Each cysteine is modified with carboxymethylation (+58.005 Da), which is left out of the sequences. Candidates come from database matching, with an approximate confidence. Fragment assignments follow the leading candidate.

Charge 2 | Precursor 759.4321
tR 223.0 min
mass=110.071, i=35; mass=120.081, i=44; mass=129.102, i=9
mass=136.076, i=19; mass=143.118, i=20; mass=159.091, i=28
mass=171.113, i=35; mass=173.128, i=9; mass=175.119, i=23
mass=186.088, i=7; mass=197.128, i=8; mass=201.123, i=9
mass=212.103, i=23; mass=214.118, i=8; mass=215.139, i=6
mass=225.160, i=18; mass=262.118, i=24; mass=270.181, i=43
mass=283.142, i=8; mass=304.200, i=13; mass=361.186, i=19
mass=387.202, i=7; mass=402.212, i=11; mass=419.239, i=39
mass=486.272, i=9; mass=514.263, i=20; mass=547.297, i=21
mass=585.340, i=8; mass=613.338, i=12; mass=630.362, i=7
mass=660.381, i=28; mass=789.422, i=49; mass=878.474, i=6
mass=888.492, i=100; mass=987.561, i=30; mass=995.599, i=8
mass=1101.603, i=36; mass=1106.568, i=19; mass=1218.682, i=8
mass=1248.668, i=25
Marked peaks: 175.119 [y1 +R], 419.239 [y3 +PF], 547.297 [y4 +Q], 660.381 [y5 +I], 789.422 [y6 +E], 888.492 [y7 +V], 987.561 [y8 +V], 1101.603 [y9 +N], 1248.668 [y10 +F], 171.113 [b2 +GL], 270.181 [b3 +V], 630.362 [b6 +FNV], 402.212 [y3-NH3], 514.263 [b5-NH3], 613.338 [b6-NH3], 143.118 [a2], 214.118 [int(NV)], 262.118 [int(FN)], 361.186 [int(VFN)], 486.272 [int(IQPF)], 120.081 [Imm-F]
Sequences that fit: {"GLVFNVVEIQPFR": "90%"}
Chemical formula: C72H112N18O18
Error: +6.2 ppm
Matched intensity: 71%
Bond coverage: 10 of 12
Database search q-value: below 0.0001
Protein match: Semaphorin-7A (SEMA7A, U3NLN1)
Location: 444-456
Species: Callithrix jacchus

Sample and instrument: The study covers Callithrix jacchus and Mus musculus. Sample conditions: health: normal; time: adult; extract: postsynaptic density fraction. Peptides were generated by digestion with trypsin. Fragmentation by HCD; spectra measured on Q Exactive HF-X.